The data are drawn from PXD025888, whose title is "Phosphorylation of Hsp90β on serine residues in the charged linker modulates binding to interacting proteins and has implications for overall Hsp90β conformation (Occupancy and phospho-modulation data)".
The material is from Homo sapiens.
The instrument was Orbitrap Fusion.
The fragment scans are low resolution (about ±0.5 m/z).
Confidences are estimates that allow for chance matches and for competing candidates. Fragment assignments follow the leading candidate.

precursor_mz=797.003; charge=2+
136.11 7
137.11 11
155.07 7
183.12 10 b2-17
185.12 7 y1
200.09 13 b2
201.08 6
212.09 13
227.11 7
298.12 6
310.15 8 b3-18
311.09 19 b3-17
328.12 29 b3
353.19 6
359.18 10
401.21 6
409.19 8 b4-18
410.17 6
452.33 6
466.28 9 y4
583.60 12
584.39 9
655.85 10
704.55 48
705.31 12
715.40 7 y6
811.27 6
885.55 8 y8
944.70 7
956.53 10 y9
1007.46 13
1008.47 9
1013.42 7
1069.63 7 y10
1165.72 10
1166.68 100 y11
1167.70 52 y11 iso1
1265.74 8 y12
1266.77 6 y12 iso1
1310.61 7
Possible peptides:
1) QAQVPLAAVIK(+8)PLAR(+10) (99%)
PTMs: a heavy SILAC label on K11 and a heavy SILAC label on R15 | Elemental formula: C60[13C]12H127N15[15N]6O18 | Monoisotopic mass: 1591.9893 Da | Explained intensity: 55% | Organism: Homo sapiens